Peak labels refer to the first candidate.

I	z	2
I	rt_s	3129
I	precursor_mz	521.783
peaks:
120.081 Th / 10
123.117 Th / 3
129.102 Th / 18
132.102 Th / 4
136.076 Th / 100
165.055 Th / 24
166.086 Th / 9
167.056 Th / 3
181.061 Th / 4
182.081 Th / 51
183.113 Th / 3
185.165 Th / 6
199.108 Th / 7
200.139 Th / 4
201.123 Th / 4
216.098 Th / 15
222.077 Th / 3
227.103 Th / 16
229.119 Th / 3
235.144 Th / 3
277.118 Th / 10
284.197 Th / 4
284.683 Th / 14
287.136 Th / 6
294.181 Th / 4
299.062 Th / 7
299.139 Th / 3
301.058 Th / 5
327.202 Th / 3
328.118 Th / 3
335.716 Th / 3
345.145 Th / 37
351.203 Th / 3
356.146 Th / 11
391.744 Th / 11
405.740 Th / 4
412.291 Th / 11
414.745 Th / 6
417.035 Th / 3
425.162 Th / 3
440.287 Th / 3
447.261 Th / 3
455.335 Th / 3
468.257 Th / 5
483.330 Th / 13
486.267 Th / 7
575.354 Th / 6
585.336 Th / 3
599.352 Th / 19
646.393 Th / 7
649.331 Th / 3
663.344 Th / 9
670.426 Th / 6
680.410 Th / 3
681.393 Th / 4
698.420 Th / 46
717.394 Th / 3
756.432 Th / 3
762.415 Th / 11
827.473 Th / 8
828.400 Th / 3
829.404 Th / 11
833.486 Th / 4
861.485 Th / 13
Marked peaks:
Y immonium 136.076
y1 182.081
internal AK 200.139
b2 216.098
internal ALV 284.197
b3 287.136
y2 345.145
internal KALV 412.291
internal ALVY 447.261
b5-H2O 468.257
b5 486.267
b6 599.352
a7 670.426
b7-H2O 680.410
b7-NH3 681.393
b7 698.420
y6 756.432
y7 827.473
a8 833.486
b8 861.485
Match: SQAKALVYY
Reliability: 0.99
Competing matches: nothing close
Calculated monoisotopic mass: 1041.5495 Da
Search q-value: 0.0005
Protein match: Protein sel-1 homolog 1 (SEL1L, Q9UBV2)
Taxon: Homo sapiens
Neutral mass: 1041.551 Da

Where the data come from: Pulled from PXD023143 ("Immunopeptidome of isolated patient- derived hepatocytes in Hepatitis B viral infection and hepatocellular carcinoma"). The specimen is from Homo sapiens. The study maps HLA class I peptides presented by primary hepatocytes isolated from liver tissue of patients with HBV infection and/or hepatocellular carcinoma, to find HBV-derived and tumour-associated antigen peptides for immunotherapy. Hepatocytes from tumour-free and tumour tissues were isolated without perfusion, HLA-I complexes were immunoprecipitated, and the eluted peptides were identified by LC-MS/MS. Conditions of this sample: extract: HLA-I bound peptides (immunoprecipitation). No protease was added before measurement. The fragmentation method was HCD, and the measurements were made on Orbitrap Fusion Lumos.